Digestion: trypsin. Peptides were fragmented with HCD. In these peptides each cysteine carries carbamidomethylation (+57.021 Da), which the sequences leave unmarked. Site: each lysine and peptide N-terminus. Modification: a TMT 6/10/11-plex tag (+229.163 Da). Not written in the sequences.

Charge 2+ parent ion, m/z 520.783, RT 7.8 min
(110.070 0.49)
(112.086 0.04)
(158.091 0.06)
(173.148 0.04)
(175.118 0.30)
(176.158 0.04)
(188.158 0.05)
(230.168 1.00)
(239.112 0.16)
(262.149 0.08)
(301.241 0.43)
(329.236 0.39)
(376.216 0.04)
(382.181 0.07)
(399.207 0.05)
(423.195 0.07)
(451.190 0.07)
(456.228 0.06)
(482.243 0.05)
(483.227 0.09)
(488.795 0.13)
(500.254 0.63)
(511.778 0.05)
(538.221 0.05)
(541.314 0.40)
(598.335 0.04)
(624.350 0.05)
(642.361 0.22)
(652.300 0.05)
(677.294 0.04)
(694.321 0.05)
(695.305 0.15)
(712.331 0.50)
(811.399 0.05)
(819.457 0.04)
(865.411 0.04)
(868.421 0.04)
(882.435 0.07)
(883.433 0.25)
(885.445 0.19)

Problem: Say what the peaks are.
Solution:
ion	m/z
immonium H	110.070
immonium R-NH3	112.086
y1-NH3	158.091
y1	175.118
cleaved tag	230.168
internal-TH	239.112
y2	262.149
a1	301.241
b1	329.236
y3-NH3	382.181
y3	399.207
internal-PDTH	451.190
y4-H2O	482.243
y4-NH3	483.227
y4	500.254
prec-H2O^2	511.778
internal-PDTHS	538.221
b3	541.314
b4-H2O	624.350
b4	642.361
y6-H2O	694.321
y6-NH3	695.305
y6	712.331

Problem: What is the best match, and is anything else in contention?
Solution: VPDTHSR - near certain

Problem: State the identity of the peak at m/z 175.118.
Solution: The peak at m/z 175.118 comes from y1, that is, the last residue (R), charge 1+.